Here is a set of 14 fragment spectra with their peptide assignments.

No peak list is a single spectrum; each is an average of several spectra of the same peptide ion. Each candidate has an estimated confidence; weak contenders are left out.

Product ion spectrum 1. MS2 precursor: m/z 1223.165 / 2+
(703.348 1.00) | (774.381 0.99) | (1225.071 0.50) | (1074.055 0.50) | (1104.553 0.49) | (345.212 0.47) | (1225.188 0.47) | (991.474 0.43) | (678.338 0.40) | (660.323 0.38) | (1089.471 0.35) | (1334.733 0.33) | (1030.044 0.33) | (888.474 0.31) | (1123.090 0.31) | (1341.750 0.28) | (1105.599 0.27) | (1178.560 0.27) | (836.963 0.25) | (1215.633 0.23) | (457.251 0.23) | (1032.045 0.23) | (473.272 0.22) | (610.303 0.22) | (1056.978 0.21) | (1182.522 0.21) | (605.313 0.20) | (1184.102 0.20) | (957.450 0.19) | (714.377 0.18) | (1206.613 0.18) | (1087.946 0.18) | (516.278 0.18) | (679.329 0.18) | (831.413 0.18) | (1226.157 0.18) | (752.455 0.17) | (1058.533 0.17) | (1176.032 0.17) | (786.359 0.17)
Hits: {"TVVSQYGQQILDLLLAETQPTK": "90%"}
Elemental formula: C109H181N27O36; Intensity explained: 43%
Ions assigned:
- 703.35: y6
- 774.38: y7
- 1104.55: b10
- 345.21: y3
- 991.47: b9
- 678.34: b6
- 660.32: b6-H2O
- 1030.04: y18 2+
- 1123.09: y20 2+
- 1341.75: y12
- 473.27: y4

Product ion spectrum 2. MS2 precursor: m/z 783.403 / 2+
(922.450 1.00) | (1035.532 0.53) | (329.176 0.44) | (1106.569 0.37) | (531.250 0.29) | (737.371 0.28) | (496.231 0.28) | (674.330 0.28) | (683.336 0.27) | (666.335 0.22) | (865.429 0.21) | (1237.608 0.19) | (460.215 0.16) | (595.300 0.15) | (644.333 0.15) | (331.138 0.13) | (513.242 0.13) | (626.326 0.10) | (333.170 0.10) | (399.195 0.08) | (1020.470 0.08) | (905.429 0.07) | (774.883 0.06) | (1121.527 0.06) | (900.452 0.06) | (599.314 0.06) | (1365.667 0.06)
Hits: {"TVQMALGQAAVYADK": "99%"}
Elemental formula: C68H112N18O22S; Intensity explained: 95%
Ions assigned:
- 922.45: y9
- 1035.53: y10
- 329.18: b3
- 1106.57: y11
- 531.25: b5
- 737.37: y7
- 496.23: y4
- 674.33: y13-H2O 2+
- 683.34: y13 2+
- 666.34: y6
- 865.43: y8
- 1237.61: y12
- 460.22: b4
- 595.30: y5
- 644.33: b6
- 331.14: internal-QMA
- 513.24: b5-H2O
- 626.33: b6-H2O
- 333.17: y3
- 905.43: y9-NH3
- 774.88: precursor-NH3 2+
- 900.45: b9
- 1365.67: y13

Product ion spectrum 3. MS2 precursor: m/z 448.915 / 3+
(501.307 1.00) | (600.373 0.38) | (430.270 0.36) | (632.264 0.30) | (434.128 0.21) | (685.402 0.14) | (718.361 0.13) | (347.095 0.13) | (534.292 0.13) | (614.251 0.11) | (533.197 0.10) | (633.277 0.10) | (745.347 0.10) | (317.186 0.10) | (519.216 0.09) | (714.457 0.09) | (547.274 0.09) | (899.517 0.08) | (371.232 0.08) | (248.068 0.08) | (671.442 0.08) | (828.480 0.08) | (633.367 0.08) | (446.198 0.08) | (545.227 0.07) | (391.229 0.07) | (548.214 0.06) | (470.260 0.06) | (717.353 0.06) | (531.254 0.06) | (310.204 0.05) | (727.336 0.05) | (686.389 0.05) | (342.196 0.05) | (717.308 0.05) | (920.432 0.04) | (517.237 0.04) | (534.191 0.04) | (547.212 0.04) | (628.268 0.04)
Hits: {"VVSC[Carbamidomethyl]ADIVALAAR": "99%"}
Elemental formula: C57H101N17O18S; Intensity explained: 66%
Ions assigned:
- 501.31: y5
- 600.37: y6
- 430.27: y4
- 632.26: b6
- 434.13: internal-SC[Carbamidomethyl]AD
- 347.10: internal-C[Carbamidomethyl]AD
- 614.25: b6-H2O
- 633.28: b6 M+1
- 745.35: b7
- 317.19: y3
- 899.52: y9
- 248.07: internal-SC[Carbamidomethyl]
- 828.48: y8
- 446.20: b4
- 717.35: a7
- 727.34: b7-H2O
- 517.24: b5

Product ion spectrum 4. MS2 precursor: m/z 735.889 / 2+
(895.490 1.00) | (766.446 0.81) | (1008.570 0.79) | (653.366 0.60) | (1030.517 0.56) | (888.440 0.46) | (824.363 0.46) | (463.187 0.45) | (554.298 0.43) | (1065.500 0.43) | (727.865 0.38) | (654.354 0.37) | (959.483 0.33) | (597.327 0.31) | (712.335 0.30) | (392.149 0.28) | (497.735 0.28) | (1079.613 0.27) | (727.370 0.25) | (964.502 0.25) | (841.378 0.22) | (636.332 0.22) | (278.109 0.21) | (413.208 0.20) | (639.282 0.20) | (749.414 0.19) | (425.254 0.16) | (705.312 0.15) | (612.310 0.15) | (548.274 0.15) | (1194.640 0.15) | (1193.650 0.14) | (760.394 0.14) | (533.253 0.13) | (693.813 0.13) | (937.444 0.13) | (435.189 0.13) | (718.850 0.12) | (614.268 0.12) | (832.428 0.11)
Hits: {"YNNALELVEHLR": "99%"}
Elemental formula: C65H103N19O20; Intensity explained: 62%
Ions assigned:
- 895.49: y7
- 766.45: y6
- 1008.57: y8
- 653.37: y5
- 463.19: b4
- 554.30: y4
- 727.87: precursor-NH3 2+ M+1
- 654.35: y11 2+
- 597.33: y10 2+
- 392.15: b3
- 1079.61: y9
- 727.37: precursor-NH3 2+
- 636.33: y5-NH3
- 278.11: b2
- 413.21: internal-NNAL
- 749.41: y6-NH3
- 425.25: y3
- 705.31: b6
- 1194.64: y10 M+1
- 1193.65: y10
- 435.19: a4

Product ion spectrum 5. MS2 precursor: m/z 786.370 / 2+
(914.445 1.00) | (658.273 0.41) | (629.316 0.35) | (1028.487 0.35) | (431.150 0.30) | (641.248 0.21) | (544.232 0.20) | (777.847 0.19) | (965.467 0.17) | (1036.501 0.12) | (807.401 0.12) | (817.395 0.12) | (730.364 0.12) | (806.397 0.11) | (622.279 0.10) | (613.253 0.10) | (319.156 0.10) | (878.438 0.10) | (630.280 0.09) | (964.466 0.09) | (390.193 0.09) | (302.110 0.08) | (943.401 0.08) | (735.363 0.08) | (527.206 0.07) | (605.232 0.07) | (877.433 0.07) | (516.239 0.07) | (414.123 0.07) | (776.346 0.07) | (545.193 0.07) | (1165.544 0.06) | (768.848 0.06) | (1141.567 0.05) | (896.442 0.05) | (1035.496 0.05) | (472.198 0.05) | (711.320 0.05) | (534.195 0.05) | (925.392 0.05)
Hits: {"WDELNPSTPAAAN[Deamidated]GK": "99%"}
Elemental formula: C68H102N18O25; Intensity explained: 70%; Protein match: Probable UDP-arabinopyranose mutase 1 (UPTG, P80607); Position in protein: 348-362
Ions assigned:
- 914.45: y10
- 658.27: b5
- 629.32: y7
- 1028.49: y11
- 431.15: b3
- 641.25: b5-NH3
- 544.23: b4
- 777.85: precursor-NH3 2+
- 817.40: y9
- 730.36: y8
- 319.16: y3
- 630.28: a5
- 390.19: y4
- 302.11: b2
- 943.40: b8
- 516.24: a4
- 1141.57: y12
- 896.44: y10-H2O
- 472.20: internal-DELN
- 925.39: b8-H2O

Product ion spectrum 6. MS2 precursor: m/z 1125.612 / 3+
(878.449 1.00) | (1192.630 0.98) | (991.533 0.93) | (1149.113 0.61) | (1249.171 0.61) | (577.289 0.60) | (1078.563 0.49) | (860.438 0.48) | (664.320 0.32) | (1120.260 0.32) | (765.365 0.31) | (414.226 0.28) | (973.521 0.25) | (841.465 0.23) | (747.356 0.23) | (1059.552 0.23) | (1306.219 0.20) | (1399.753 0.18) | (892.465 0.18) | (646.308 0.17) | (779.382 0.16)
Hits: {"VVSQYSTLLSPLAVDAALSVVDPAHPDLLDLR": "90%"}
Elemental formula: C152H248N38O48; Intensity explained: 90%
Ions assigned:
- 878.45: b8
- 1192.63: y23 2+
- 991.53: b9
- 1149.11: y22 2+
- 1249.17: y24 2+
- 577.29: b5
- 1078.56: b10
- 860.44: b8-H2O
- 664.32: b6
- 765.37: b7
- 414.23: b4
- 973.52: b9-H2O
- 841.47: y7
- 747.36: b7-H2O
- 1059.55: y30 3+
- 1399.75: y27 2+
- 646.31: b6-H2O

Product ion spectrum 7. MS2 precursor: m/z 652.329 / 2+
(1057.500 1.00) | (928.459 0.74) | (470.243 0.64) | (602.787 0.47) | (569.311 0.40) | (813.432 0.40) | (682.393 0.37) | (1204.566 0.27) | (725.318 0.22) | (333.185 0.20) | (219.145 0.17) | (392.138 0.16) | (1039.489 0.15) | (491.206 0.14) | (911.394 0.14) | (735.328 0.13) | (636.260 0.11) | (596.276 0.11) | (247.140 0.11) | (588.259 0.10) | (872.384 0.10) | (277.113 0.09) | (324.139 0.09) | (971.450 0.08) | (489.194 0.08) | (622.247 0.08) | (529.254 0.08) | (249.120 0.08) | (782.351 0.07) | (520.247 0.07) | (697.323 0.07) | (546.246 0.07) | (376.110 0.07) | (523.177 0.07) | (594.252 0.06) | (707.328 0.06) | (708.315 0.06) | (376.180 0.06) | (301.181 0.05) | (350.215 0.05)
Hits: {"VFEDMLVHWK": "99%"}
Elemental formula: C62H90N14O15S; Intensity explained: 85%
Ions assigned:
- 1057.50: y8
- 928.46: y7
- 470.24: y3
- 602.79: y9 2+
- 569.31: y4
- 813.43: y6
- 682.39: y5
- 1204.57: y9
- 333.19: y2
- 219.15: a2
- 392.14: internal-FED
- 1039.49: y8-H2O
- 491.21: b4
- 735.33: b6
- 247.14: b2
- 277.11: internal-FE
- 324.14: internal-HW
- 971.45: b8
- 489.19: internal-EDML
- 622.25: b5
- 529.25: y8 2+
- 249.12: internal-FE-CO
- 520.25: y8-H2O 2+
- 376.11: internal-EDM
- 523.18: internal-FEDM
- 594.25: a5
- 707.33: a6
- 376.18: b3
- 350.22: internal-LVH

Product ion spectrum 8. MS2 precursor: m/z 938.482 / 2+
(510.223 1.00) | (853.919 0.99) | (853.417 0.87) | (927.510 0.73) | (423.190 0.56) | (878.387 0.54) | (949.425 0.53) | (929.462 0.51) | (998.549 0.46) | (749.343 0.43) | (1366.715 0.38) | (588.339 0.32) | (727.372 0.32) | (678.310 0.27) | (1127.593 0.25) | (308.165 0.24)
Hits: {"VAHDSPAAEAPLESVQVR": "99%"}
Elemental formula: C80H130N24O28; Intensity explained: 100%
Ions assigned:
- 510.22: b5
- 853.92: y16 2+ M+1
- 853.42: y16 2+
- 927.51: y8
- 423.19: b4
- 878.39: b9
- 949.43: b10
- 929.46: precursor-H2O 2+
- 998.55: y9
- 749.34: b8
- 1366.72: y13
- 588.34: y5
- 727.37: y14 2+
- 678.31: b7
- 1127.59: y10
- 308.17: b3

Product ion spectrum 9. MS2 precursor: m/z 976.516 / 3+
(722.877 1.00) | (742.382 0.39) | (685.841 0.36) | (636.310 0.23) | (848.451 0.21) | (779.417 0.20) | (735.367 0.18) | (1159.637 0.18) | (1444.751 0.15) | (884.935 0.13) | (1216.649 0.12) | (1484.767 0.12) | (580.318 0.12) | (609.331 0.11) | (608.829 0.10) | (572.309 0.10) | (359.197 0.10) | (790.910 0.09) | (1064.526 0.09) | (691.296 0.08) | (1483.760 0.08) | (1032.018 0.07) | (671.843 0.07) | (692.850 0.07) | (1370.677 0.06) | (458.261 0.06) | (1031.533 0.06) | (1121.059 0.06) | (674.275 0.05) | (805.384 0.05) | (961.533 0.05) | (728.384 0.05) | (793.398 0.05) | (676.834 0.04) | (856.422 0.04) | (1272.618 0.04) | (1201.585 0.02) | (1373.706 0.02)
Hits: {"VSTEGLISHFEAVLPMGPTIIYNVPSR": "90%"}
Elemental formula: C133H211N33O39S; Intensity explained: 87%
Ions assigned:
- 722.88: y13 2+
- 742.38: b14 2+
- 685.84: b13 2+
- 636.31: b12 2+
- 848.45: y7
- 779.42: y14 2+
- 735.37: y6
- 1159.64: y10
- 1444.75: y13
- 884.94: b17 2+
- 1216.65: y11
- 1484.77: b14 M+1
- 580.32: y10 2+
- 609.33: y11 2+ M+1
- 608.83: y11 2+
- 572.31: y5
- 359.20: y3
- 790.91: b15 2+
- 1483.76: b14
- 1032.02: b20-H2O 2+ M+1
- 1370.68: b13
- 458.26: y4
- 1031.53: b20-H2O 2+
- 961.53: y8
- 676.83: b13-H2O 2+
- 856.42: b16 2+

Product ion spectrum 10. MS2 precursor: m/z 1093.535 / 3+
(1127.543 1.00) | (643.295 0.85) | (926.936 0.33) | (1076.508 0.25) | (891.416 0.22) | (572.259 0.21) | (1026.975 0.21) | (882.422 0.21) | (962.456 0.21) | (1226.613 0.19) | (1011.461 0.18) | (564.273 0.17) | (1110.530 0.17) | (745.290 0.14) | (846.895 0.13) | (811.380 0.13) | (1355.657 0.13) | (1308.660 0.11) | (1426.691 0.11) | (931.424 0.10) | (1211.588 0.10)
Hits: {"VSEQQAPAAEVVVEGSEAAAEVPVESEEAAAPK": "90%"}
Elemental formula: C139H224N36O55; Intensity explained: 78%
Ions assigned:
- 1127.54: y11
- 643.30: b6
- 1076.51: y22-NH3 2+
- 572.26: b5
- 1026.98: y21-NH3 2+
- 882.42: b9
- 1226.61: y12
- 1011.46: b10
- 564.27: y11 2+
- 1110.53: b11
- 811.38: b8
- 1355.66: y13
- 1308.66: b13
- 1426.69: y14
- 931.42: y9

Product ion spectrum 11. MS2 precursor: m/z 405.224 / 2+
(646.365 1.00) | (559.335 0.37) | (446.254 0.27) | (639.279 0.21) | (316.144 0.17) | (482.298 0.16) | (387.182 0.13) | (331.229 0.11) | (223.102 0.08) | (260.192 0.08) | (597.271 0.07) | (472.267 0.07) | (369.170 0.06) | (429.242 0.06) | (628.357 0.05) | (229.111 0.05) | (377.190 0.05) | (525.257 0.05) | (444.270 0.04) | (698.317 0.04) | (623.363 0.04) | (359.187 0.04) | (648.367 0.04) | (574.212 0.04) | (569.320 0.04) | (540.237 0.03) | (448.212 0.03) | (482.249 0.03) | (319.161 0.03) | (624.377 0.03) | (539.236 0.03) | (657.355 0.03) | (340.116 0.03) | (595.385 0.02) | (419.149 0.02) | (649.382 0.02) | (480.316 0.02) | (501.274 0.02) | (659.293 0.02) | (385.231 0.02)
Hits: {"YSIDALK": "99%"}
Elemental formula: C37H60N8O12; Intensity explained: 63%
Ions assigned:
- 646.37: y6
- 559.34: y5
- 446.25: y4
- 316.14: internal-SID
- 387.18: internal-SIDA
- 331.23: y3
- 223.10: a2
- 260.19: y2
- 628.36: y6-H2O
- 229.11: internal-ID

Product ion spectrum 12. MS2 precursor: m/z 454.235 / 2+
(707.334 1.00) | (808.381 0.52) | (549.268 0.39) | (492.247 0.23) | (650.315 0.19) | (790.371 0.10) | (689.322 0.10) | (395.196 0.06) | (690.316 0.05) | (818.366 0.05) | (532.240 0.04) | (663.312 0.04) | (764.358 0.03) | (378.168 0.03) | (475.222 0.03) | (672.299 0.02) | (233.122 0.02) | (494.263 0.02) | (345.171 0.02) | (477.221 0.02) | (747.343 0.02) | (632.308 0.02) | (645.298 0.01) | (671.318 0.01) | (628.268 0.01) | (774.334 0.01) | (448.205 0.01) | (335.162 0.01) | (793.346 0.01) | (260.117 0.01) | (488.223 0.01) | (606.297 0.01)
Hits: {"VTGTGPYGR": "99%"}
Elemental formula: C39H62N12O13; Intensity explained: 89%
Ions assigned:
- 707.33: y7
- 808.38: y8
- 549.27: y5
- 492.25: y4
- 650.32: y6
- 790.37: y8-H2O
- 689.32: y7-H2O
- 395.20: y3
- 690.32: y7-H2O M+1
- 532.24: y5-NH3
- 378.17: y3-NH3
- 475.22: y4-NH3
- 632.31: y6-H2O
- 260.12: internal-TGT

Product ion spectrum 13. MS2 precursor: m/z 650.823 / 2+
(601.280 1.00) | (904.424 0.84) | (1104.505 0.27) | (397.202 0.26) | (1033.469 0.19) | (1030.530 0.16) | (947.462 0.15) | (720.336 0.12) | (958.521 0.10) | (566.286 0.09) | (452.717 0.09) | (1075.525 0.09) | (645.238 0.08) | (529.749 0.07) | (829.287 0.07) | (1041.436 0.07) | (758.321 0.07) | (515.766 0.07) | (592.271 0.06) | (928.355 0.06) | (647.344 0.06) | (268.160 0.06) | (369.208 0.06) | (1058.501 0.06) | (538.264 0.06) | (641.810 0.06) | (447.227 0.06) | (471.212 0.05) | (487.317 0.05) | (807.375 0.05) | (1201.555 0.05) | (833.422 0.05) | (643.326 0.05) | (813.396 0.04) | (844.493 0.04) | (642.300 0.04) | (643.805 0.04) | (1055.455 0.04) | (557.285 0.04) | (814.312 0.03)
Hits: {"VPAEPC[Carbamidomethyl]C[Carbamidomethyl]NLIK": "99%"}
Elemental formula: C55H93N15O17S2; Intensity explained: 71%
Ions assigned:
- 601.28: y10 2+
- 904.42: y7
- 1104.51: y9
- 397.20: b4
- 1033.47: y8
- 452.72: y7 2+
- 645.24: internal-PC[Carbamidomethyl]C[Carbamidomethyl]NL
- 1041.44: b9
- 758.32: internal-PC[Carbamidomethyl]C[Carbamidomethyl]NLI
- 592.27: y10-H2O 2+
- 928.36: b8
- 647.34: y5
- 268.16: b3
- 369.21: a4
- 641.81: precursor-H2O 2+
- 487.32: y4
- 807.38: y6
- 1201.56: y10
- 642.30: precursor-NH3 2+
- 814.31: b7

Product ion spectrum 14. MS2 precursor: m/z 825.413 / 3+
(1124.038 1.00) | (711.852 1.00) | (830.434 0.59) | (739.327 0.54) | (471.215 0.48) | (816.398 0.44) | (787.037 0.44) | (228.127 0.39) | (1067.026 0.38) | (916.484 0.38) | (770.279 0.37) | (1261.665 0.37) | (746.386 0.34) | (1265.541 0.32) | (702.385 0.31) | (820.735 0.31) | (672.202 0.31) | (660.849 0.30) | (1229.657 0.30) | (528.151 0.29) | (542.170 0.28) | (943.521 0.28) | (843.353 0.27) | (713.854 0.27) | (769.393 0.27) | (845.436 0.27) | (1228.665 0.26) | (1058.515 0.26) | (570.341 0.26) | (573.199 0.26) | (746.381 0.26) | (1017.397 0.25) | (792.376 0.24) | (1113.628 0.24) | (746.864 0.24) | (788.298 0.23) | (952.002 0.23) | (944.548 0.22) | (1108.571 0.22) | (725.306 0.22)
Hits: {"VQDDDASGMLTLDGLIQTFHGLK": "90%"}
Elemental formula: C107H172N28O37S; Intensity explained: 32%
Ions assigned:
- 1124.04: y21 2+
- 830.43: y7
- 228.13: b2
- 770.28: b8-H2O
- 702.39: y6
- 1229.66: y11 M+1
- 943.52: y8
- 1228.67: y11
- 573.20: b5
- 792.38: y22 3+
- 1113.63: y10
- 788.30: b8

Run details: Derived from Zea mays. For these spectra the fragmentation method was CID.